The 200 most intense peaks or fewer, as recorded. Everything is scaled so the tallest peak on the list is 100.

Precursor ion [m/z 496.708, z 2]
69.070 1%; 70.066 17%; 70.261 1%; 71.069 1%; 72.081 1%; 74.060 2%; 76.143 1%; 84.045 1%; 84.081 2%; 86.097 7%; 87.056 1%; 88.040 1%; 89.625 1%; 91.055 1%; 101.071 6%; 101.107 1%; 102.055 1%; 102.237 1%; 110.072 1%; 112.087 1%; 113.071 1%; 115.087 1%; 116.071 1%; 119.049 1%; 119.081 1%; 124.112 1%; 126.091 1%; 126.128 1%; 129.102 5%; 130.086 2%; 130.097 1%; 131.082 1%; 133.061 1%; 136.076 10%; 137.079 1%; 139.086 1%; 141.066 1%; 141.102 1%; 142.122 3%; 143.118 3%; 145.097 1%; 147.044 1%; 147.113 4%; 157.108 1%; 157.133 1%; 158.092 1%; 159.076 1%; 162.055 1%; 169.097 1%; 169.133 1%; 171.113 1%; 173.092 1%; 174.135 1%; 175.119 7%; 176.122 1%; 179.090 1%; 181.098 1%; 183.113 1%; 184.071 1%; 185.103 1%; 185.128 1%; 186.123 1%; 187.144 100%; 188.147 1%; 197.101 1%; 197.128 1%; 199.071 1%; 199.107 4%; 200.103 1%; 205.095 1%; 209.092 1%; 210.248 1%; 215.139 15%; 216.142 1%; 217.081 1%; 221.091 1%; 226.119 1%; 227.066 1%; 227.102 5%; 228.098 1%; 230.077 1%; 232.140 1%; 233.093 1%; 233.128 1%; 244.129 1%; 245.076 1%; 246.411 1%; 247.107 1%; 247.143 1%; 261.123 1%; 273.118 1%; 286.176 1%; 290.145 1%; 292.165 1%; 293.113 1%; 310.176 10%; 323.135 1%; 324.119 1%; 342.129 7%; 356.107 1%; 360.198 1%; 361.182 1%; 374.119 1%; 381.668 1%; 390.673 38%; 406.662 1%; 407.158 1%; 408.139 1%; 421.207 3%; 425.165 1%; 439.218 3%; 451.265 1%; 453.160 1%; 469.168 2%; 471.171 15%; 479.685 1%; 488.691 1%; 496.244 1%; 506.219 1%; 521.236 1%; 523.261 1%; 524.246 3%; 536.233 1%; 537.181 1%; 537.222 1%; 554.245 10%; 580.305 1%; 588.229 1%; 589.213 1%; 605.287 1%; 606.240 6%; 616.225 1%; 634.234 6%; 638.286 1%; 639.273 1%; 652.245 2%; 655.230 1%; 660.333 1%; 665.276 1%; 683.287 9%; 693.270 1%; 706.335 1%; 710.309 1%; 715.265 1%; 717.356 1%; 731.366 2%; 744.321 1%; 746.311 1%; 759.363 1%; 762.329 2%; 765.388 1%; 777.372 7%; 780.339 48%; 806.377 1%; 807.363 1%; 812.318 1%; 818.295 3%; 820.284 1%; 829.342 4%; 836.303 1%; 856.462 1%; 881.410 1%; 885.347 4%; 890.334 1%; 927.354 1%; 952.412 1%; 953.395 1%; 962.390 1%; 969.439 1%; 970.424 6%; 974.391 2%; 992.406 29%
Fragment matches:
175.119  y1 +R
290.145  y2 +D
361.182  y3 +A
524.246  y4 +Y
829.342  y7 +PAD[+21.9819]
261.123  b2 +YP
469.168  b4 +AD[+21.9819]
818.295  b7 +YAD
157.108  y1-H2O
158.092  y1-NH3
273.118  y2-NH3
715.265  y6-NH3
812.318  y7-NH3
406.662  y7-NH3^2+
233.128  a2
992.406  precursor
70.066  immonium P
88.040  immonium D
112.087  immonium R-NH3
136.076  immonium Y
71.069  immonium P isotope
137.079  immonium Y isotope
176.122  y1 isotope
Proposed sequence: YPADYADR, carrying a sodium ion in place of a proton (+21.982 Da) at an undetermined site
Chance of being right: 40%
Close rivals: none found
Neutral mass: 991.401 Da

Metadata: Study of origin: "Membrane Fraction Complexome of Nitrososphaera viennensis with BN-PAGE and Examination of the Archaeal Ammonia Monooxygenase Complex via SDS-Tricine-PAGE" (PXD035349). Sample: Nitrososphaera viennensis EN76. The proteins underwent trypsin digestion. MS instrument: Q Exactive HF. Processing: isotope clusters collapsed and converted to charge 1; other peaks left as measured.